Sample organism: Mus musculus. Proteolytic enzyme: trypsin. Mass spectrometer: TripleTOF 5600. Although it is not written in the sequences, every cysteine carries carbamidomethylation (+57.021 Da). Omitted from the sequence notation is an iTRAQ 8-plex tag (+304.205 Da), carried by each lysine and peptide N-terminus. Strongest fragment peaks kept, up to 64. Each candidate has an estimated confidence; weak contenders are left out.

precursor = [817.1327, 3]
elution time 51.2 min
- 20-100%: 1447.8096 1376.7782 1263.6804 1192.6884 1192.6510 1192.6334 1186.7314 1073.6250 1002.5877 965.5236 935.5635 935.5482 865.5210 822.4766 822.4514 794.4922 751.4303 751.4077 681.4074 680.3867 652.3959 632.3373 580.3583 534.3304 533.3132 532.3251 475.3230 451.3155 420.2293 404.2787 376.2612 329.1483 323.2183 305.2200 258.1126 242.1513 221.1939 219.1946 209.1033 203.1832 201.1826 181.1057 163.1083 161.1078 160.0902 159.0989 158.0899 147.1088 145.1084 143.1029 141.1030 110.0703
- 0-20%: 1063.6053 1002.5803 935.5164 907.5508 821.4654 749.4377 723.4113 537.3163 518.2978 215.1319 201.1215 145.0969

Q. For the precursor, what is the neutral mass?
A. Take the m/z, subtract 1.00728, multiply what remains by 3, and you get 2448.376 Da.

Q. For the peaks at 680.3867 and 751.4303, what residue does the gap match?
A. Difference 71.0436, in line with alanine (A) (residue mass 71.0371).

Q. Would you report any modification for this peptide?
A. None.

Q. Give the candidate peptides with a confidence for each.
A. VEFAALQEALAHALTEK 0.99

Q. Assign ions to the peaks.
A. 451.32 -> y1, 580.36 -> y2, 681.41 -> y3, 794.49 -> y4, 865.52 -> y5, 1002.59 -> y6, 1073.63 -> y7, 537.32 -> y7++, 404.28 -> b1, 533.31 -> b2, 680.39 -> b3, 751.43 -> b4, 822.48 -> b5, 935.55 -> b6, 1063.61 -> b7, 1192.65 -> b8, 1263.68 -> b9, 1376.78 -> b10, 1447.81 -> b11, 935.52 -> b15++, 652.40 -> a3, 907.55 -> a6, 209.10 -> internal AH, 242.15 -> internal LQ, 110.07 -> imm. H

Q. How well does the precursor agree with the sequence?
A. With a calculated m/z of 817.1352, the error comes to -3.1 ppm.